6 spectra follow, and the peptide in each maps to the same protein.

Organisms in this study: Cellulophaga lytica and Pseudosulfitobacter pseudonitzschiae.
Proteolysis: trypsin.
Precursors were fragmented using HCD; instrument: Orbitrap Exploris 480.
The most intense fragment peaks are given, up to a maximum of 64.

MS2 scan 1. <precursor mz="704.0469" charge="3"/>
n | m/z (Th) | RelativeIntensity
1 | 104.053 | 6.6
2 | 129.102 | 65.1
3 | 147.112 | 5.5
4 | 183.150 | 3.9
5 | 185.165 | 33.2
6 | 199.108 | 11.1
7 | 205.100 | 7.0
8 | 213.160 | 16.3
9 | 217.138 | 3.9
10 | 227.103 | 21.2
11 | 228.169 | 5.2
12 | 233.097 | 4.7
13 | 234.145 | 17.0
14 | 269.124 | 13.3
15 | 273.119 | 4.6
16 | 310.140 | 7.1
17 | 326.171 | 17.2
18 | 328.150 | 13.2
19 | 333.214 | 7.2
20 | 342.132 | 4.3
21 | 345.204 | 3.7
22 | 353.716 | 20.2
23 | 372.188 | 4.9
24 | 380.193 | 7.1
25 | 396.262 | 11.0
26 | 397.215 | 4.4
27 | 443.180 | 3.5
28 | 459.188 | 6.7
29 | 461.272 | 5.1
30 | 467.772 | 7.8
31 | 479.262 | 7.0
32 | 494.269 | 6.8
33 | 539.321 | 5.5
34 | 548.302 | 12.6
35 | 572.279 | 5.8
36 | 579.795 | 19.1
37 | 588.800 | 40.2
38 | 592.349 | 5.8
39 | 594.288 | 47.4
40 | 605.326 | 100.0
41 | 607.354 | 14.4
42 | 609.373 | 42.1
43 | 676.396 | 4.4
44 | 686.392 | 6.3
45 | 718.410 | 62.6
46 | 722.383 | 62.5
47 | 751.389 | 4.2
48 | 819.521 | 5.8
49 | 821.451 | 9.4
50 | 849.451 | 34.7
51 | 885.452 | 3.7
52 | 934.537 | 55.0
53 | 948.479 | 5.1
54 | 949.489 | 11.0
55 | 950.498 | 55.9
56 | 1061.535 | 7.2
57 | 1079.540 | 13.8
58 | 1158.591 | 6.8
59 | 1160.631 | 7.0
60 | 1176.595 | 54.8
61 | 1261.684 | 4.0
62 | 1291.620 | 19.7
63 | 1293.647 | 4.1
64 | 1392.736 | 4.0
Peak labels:
M immonium	104.053
y1-H2O	129.102
y1	147.112
a2	185.165
int. PE-CO	199.108
int. TM-CO	205.100
b2	213.160
int. PE	227.103
int. VK	228.169
int. TM	233.097
y2	234.145
int. PGN	269.124
int. GSQ	273.119
int. PET-H2O	310.140
int. PLD	326.171
int. PET	328.150
y3	333.214
int. DPE	342.132
b7-NH3^2	345.204
b7^2	353.716
int. GSQV	372.188
int. DPET	443.180
int. PETM	459.188
y4	461.272
b9^2	467.772
int. PGNPL	479.262
y5	548.302
int. PETMI	572.279
y11-H2O^2	579.795
y11^2	588.800
b6-NH3	592.349
int. PGNPLD	594.288
y6	605.326
b6	609.373
y7	718.410
y14^2	751.389
y8	849.451
b9	934.537
y18^2	949.489
y9	950.498
y10-H2O	1061.535
y10	1079.540
y11-H2O	1158.591
b11	1160.631
y11	1176.595
b12	1261.684
y12	1291.620
Assignment: LVKPGNPLDPETMIGSQVSK
Est. probability: 0.99

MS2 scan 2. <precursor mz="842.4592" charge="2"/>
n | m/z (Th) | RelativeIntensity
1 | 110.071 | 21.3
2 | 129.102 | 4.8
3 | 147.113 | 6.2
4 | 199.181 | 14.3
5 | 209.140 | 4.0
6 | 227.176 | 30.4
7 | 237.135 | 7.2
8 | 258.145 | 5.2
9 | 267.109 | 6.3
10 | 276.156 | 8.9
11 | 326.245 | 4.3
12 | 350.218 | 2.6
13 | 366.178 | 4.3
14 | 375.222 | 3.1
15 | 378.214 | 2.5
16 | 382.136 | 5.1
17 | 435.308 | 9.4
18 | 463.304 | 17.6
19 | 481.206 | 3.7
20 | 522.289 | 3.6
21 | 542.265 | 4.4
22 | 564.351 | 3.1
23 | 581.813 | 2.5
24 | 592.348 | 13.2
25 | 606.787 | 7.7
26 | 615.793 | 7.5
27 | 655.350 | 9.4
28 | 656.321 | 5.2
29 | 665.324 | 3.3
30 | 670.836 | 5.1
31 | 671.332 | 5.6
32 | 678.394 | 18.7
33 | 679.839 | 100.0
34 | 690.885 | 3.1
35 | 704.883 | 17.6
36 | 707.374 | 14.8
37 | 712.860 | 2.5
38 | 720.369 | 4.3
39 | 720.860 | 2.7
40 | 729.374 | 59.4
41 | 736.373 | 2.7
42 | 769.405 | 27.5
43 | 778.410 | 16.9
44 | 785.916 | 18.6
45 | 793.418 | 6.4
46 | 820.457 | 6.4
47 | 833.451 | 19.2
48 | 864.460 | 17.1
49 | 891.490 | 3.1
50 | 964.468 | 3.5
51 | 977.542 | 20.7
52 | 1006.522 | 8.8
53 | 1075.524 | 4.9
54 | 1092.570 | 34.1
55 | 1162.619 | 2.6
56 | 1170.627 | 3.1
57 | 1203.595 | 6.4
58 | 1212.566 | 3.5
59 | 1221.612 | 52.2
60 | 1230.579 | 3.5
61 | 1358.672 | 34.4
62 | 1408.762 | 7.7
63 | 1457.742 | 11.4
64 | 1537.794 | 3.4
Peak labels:
H immonium	110.071
y1-H2O	129.102
y1	147.113
a2	199.181
int. VH-CO	209.140
b2	227.176
int. VH	237.135
y2-H2O	258.145
int. HE	267.109
y2	276.156
b3	326.245
int. LVH	350.218
int. VHE	366.178
y3	375.222
int. HED	382.136
a4	435.308
b4	463.304
int. VHED	481.206
y4	522.289
a5	564.351
b10^2	581.813
b5	592.348
b11^2	655.350
y11-H2O^2	670.836
y11-NH3^2	671.332
y5	678.394
y11^2	679.839
b12^2	704.883
b6	707.374
y12-H2O^2	720.369
y12-NH3^2	720.860
y12^2	729.374
b13^2	769.405
y13^2	785.916
y6	793.418
b7	820.457
precursor-H2O^2	833.451
y7	864.460
b8	891.490
y8	977.542
b9	1006.522
y9	1092.570
b10	1162.619
y10-H2O	1203.595
y10	1221.612
y11	1358.672
b12	1408.762
y12	1457.742
b13	1537.794
Assignment: ILVHEDIADRFVEK
Est. probability: 0.99

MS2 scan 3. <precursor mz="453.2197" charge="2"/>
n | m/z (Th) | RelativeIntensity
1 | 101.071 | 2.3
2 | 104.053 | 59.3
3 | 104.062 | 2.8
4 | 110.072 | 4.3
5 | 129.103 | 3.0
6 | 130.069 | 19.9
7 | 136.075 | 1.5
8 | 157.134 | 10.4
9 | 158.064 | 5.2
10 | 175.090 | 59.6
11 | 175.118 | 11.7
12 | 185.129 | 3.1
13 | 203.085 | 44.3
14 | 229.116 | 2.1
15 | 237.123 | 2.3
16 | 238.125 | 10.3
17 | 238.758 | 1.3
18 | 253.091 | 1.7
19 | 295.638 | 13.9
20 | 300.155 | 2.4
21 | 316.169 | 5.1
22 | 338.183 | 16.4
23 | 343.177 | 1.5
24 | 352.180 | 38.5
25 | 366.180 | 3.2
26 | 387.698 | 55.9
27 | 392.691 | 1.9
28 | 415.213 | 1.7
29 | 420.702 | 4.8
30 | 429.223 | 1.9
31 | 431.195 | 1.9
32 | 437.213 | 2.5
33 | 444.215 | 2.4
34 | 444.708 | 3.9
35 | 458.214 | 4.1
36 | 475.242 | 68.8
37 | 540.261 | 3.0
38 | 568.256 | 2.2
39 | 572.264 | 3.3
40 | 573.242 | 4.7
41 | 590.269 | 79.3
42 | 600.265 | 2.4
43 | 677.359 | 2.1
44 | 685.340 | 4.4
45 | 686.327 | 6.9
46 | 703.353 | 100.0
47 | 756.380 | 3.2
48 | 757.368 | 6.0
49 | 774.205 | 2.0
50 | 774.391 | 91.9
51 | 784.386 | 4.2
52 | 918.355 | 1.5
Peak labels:
M immonium	104.053
H immonium	110.072
Y immonium	136.075
int. AL-CO	157.134
a2	175.090
y1	175.118
int. AL	185.129
b2	203.085
int. LD	229.116
int. DH	253.091
y4^2	295.638
int. ALD	300.155
b3	316.169
y2	338.183
y5-H2O^2	343.177
y5^2	352.180
int. LDH	366.180
y6^2	387.698
b4	431.195
int. ALDH	437.213
precursor-H2O^2	444.215
precursor-NH3^2	444.708
y3-NH3	458.214
y3	475.242
a5	540.261
b5	568.256
y4-H2O	572.264
y4-NH3	573.242
y4	590.269
y5-H2O	685.340
y5-NH3	686.327
y5	703.353
y6-H2O	756.380
y6-NH3	757.368
y6	774.391
Assignment: MALDHYR
Est. probability: 0.99

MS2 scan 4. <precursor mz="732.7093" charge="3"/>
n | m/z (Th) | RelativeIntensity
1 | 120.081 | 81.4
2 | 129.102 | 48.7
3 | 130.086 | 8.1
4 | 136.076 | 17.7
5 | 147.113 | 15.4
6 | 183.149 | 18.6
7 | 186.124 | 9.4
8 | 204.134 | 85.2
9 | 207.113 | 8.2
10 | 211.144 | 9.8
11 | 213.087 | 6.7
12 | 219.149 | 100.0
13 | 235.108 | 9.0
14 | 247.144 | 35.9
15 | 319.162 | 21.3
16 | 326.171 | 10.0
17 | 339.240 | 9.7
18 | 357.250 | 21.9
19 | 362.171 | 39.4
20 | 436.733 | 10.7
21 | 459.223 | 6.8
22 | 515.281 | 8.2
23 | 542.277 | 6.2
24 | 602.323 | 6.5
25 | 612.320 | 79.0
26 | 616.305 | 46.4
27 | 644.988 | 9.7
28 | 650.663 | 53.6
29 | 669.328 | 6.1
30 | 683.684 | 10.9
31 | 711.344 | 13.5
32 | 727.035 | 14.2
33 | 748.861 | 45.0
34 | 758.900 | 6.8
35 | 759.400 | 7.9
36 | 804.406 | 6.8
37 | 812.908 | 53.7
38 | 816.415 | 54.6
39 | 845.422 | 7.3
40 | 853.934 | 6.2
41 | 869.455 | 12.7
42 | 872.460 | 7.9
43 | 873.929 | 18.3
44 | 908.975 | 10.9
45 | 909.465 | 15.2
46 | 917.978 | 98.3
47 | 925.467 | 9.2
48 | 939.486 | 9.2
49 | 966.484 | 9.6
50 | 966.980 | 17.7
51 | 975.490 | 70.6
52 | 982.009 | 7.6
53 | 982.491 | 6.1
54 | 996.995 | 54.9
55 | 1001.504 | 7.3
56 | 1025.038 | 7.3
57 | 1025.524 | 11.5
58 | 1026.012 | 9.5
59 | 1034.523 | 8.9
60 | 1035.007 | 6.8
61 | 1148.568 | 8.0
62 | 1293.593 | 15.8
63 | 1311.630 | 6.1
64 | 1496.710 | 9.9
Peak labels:
F immonium	120.081
y1-H2O	129.102
y1-NH3	130.086
Y immonium	136.076
y1	147.113
int. PI-CO	183.149
y2-H2O	186.124
y2	204.134
int. PI	211.144
int. DP	213.087
a2	219.149
b2	247.144
y3	319.162
int. DPI	326.171
int. PIK	339.240
b3	362.171
y8^2	436.733
b4	459.223
y5	515.281
y16^3	612.320
y17^3	650.663
y18^3	683.684
b12-NH3^2	711.344
precursor-NH3^3	727.035
y13^2	748.861
y14^2	812.908
y15^2	869.455
y8	872.460
y16-H2O^2	908.975
y16-NH3^2	909.465
y16^2	917.978
b16^2	939.486
y17-H2O^2	966.484
y17-NH3^2	966.980
y17^2	975.490
b17^2	996.995
y9	1001.504
y10	1148.568
y11	1311.630
y13	1496.710
Assignment: FVDPIKGQYFENRSPVDGK
Est. probability: 0.99

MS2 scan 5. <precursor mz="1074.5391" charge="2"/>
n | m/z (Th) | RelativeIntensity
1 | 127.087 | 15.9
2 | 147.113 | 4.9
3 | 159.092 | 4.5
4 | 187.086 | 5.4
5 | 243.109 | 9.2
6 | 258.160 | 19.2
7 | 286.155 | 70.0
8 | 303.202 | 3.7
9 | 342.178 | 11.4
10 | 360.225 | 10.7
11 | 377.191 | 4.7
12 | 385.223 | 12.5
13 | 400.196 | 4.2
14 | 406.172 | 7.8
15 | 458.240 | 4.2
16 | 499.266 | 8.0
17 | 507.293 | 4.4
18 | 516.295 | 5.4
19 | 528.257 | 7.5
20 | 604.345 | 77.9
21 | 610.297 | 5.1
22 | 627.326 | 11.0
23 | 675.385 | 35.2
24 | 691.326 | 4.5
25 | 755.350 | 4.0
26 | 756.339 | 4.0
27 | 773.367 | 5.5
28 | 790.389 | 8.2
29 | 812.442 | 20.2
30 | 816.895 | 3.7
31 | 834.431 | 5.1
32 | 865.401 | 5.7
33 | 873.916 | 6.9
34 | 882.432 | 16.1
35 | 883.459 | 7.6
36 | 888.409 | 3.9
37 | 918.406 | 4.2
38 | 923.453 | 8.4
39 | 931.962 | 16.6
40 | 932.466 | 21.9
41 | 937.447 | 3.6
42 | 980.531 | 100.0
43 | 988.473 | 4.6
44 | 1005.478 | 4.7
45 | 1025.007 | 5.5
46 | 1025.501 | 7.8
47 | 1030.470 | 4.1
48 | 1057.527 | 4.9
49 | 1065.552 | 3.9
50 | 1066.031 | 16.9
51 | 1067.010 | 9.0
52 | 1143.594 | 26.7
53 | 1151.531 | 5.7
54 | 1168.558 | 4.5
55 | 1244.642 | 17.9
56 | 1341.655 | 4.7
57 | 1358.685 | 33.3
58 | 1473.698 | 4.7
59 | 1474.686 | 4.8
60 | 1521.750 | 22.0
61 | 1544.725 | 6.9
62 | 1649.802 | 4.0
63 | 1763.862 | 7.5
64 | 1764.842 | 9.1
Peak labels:
y1	147.113
W immonium	159.092
int. NQ	243.109
a2	258.160
b2	286.155
y3	303.202
int. VNQ	342.178
y4	360.225
int. PAHA	377.191
b3	385.223
int. WVN	400.196
int. NQY	406.172
int. PFGGV	458.240
b4	499.266
y5	507.293
int. WVNQ	528.257
y6	604.345
b5-NH3	610.297
b5	627.326
y7	675.385
b6-NH3	773.367
b6	790.389
y8	812.442
y15-NH3^2	816.895
y16-NH3^2	873.916
y16^2	882.432
y17^2	931.962
y17^2+i	932.466
y10	980.531
b8	1005.478
y18^2	1025.007
y18^2+i	1025.501
precursor-NH3^2	1066.031
y11	1143.594
y12	1244.642
y13-NH3	1341.655
y13	1358.685
b12	1473.698
y14	1521.750
b13	1544.725
y15	1649.802
y16	1763.862
Assignment: VWVNQYNTYPAHAPFGGVK
Est. probability: 0.99

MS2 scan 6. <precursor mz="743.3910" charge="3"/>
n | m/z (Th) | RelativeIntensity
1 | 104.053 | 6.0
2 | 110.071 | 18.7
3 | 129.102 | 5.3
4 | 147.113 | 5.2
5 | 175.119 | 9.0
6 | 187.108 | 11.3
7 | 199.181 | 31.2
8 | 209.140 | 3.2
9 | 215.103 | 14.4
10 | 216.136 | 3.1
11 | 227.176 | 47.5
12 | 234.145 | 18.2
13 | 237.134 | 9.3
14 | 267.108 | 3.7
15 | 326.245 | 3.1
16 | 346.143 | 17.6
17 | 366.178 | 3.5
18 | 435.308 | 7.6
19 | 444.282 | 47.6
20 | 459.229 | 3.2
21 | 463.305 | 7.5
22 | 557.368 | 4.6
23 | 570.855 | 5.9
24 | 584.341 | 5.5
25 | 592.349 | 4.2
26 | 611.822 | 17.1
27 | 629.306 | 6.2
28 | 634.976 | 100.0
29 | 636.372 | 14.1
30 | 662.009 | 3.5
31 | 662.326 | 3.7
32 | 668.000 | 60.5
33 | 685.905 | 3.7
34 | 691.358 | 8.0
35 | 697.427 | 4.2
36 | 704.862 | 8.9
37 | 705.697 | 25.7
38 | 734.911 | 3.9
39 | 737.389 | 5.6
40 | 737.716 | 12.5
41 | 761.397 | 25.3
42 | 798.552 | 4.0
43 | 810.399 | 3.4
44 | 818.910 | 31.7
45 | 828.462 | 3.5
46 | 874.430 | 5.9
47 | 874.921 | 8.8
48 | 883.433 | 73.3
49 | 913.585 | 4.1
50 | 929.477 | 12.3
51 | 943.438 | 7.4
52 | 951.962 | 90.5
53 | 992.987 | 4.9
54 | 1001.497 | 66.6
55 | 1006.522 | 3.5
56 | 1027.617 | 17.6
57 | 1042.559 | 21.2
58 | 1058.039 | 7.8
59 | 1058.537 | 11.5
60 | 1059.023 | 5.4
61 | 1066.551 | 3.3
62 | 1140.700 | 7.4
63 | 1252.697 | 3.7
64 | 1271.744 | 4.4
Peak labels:
M immonium	104.053
H immonium	110.071
y1	175.119
a2	199.181
int. VH-CO	209.140
b2	227.176
int. VH	237.134
int. HE	267.108
b3	326.245
int. VHE	366.178
a4	435.308
b4	463.305
b5	592.349
y9^2	611.822
y15^3	634.976
y16^3	668.000
y5	691.358
y11^2	704.862
y17^3	705.697
precursor-H2O^3	737.389
precursor-NH3^3	737.716
y12^2	761.397
y13-NH3^2	810.399
y13^2	818.910
y14-H2O^2	874.430
y14-NH3^2	874.921
y14^2	883.433
y15^2	951.962
y16-NH3^2	992.987
y16^2	1001.497
b9	1006.522
y17^2	1058.039
y17^2+i	1058.537
Assignment: ILVHEDIADRFVEKMQER
Est. probability: 0.99
Likely interfering peptide: DVMINDKLIPISK (2+), giving y1 147.113, b2 215.103, y2 234.145, b3 346.143, y4 444.282, b4 459.229, y5 557.368, y7 798.552, b8 929.477, y9 1027.617, b9 1042.559, y10 1140.700, b11 1252.697, y11 1271.744

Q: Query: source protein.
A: Aldehyde Dehydrogenase (Celly_1449, F0RIE5, Cellulophaga lytica).

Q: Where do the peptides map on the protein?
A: FVDPIKGQYFENRSPVDGK (21-39), ILVHEDIADRFVEK (301-314), ILVHEDIADRFVEKMQER (301-318), LVKPGNPLDPETMIGSQVSK (321-340), VWVNQYNTYPAHAPFGGVK (448-466), MALDHYR (477-483).

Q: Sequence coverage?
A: Coverage: 83 of 500 residues, 17%.